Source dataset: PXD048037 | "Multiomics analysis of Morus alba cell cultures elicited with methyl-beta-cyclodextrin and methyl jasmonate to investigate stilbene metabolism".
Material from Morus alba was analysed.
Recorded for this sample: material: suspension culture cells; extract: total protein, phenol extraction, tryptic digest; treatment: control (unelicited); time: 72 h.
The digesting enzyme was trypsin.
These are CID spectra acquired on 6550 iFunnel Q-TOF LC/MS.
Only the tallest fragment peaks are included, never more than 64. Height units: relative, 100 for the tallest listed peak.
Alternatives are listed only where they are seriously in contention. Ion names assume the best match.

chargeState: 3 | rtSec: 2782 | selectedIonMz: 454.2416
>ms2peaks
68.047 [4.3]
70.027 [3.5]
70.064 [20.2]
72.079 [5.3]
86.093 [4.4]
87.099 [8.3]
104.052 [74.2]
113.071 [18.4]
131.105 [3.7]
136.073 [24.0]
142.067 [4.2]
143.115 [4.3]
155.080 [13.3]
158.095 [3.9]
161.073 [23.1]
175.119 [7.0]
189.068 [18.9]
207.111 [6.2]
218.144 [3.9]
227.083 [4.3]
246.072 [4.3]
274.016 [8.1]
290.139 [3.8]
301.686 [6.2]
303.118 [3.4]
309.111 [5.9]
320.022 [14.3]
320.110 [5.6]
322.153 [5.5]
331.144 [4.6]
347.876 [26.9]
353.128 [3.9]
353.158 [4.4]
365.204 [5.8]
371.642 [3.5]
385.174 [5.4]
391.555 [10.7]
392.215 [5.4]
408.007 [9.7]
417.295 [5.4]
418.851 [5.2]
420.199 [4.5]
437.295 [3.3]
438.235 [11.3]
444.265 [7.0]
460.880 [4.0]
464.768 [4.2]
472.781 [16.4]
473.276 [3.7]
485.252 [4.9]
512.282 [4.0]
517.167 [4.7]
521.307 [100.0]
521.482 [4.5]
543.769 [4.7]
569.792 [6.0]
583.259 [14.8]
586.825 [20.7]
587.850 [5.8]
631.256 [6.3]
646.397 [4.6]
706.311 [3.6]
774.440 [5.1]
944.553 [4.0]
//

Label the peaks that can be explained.
m/z 70.064: immonium P
m/z 104.052: immonium M
m/z 155.080: internal PG
m/z 158.095: y1-NH3
m/z 161.073: a2
m/z 175.119: y1
m/z 189.068: b2
m/z 320.110: b3
m/z 391.555: y10 3+
m/z 444.265: y7 2+
m/z 472.781: y8 2+
m/z 521.307: y9 2+
m/z 586.825: y10 2+
m/z 774.440: y6
m/z 944.553: y8

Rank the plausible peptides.
- GMMPGIQETLKR | 99%